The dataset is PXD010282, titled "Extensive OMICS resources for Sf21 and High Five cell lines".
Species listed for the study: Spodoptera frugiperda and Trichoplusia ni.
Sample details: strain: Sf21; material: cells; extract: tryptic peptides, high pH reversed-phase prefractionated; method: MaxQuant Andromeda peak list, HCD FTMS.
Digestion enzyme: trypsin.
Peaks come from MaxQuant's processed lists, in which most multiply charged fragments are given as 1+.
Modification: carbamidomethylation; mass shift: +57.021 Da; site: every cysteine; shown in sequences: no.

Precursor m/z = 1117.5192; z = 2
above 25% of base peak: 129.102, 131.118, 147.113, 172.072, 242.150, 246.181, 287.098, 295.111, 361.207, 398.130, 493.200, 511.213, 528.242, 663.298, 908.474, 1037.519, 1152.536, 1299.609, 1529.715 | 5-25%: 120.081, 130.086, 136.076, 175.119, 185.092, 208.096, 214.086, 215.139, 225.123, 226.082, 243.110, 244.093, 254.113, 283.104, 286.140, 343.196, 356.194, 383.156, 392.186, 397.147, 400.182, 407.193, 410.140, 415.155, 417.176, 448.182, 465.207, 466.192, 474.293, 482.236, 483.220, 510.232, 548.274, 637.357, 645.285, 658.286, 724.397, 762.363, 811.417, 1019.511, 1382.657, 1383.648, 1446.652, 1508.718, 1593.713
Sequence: IQNGDIFM(ox)FDEPSSYLDVK [0.99]
Modifications: oxidation on M8 | Elemental formula: C100H148N22O34S | Bonds covered: 15 of 18 | Precursor neutral mass: 2233.024 Da | Order not shown by the fragments: I1-Q2, G4-D5
Peak assignments: 120.081 = imm F, 129.102 = y1-H2O, 130.086 = y1-NH3, 136.076 = imm Y, 147.113 = y1, 172.072 = NG internal, 185.092 = PS internal, 225.123 = b2-NH3, 242.150 = b2, 243.110 = QN internal, 246.181 = y2, 286.140 = GDI internal, 287.098 = NGD internal, 295.111 = FM(ox) internal, 343.196 = y3-H2O, 356.194 = b3, 361.207 = y3, 400.182 = NGDI internal, 410.140 = M(ox)FD internal, 415.155 = QNGD internal, 474.293 = y4, 510.232 = b5-H2O, 511.213 = b5-NH3, 528.242 = b5, 548.274 = PSSYL internal, 637.357 = y5, 663.298 = PSSYLD internal, 811.417 = y7, 908.474 = y8, 1019.511 = y9-H2O, 1037.519 = y9, 1152.536 = y10, 1299.609 = y11, 1382.657 = y12-CH4SO, 1446.652 = y12, 1529.715 = y13-CH4SO, 1593.713 = y13